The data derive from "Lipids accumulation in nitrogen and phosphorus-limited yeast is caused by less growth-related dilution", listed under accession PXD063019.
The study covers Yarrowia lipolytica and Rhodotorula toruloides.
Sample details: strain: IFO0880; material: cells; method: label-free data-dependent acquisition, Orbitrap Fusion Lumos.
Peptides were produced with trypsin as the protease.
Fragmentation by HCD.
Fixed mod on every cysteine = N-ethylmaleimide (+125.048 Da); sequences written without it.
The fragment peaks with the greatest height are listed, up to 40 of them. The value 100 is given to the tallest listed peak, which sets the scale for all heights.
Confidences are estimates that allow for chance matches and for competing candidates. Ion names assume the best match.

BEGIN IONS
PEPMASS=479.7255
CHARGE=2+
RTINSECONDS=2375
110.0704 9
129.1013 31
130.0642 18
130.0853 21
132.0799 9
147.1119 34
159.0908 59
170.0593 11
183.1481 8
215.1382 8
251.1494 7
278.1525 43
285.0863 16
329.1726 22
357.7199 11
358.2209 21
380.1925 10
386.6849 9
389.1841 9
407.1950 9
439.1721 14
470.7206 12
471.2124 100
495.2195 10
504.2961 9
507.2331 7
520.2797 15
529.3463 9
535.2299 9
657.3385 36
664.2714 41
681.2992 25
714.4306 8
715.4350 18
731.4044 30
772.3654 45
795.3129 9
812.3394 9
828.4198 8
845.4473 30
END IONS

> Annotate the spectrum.
imm(H) at 110.0704; y1-18 at 129.1013; y1-17 at 130.0853; y1 at 147.1119; imm(W) at 159.0908; internal-HL at 251.1494; y2 at 278.1525; y5(2+) at 329.1726; internal-HLE at 380.1925; y6(2+) at 386.6849; y3-18 at 389.1841; y3 at 407.1950; b3 at 439.1721; parent-18(2+) at 470.7206; parent-17(2+) at 471.2124; internal-DHLE at 495.2195; y4 at 520.2797; y5 at 657.3385; b5 at 681.2992; y6 at 772.3654; b6 at 812.3394

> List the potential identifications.
1) WDHLEMK (near certain)